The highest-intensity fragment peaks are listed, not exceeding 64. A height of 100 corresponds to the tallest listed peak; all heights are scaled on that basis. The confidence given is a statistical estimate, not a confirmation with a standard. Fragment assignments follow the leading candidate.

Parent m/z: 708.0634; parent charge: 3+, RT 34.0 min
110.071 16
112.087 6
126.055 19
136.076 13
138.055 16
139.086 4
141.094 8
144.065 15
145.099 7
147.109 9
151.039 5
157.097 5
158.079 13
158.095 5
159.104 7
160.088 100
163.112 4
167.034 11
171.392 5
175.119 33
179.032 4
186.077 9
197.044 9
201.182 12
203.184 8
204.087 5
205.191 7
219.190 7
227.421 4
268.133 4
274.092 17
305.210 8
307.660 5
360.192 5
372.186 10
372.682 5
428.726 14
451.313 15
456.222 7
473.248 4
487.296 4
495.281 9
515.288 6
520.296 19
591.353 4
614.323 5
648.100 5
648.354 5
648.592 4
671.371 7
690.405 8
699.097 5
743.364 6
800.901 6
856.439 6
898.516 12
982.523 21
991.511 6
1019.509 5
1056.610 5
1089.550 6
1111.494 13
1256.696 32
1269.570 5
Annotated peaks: -
Sequences that fit: no peptide assigned

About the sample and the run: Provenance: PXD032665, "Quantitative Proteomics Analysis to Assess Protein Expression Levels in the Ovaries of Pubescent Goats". The sample was taken from Capra hircus. Experimental condition: strain: Anhui white goat; material: ovary; itraq mix: prepubertal and pubertal ovaries. The peptides result from digestion with trypsin. The data come from Q Exactive HF.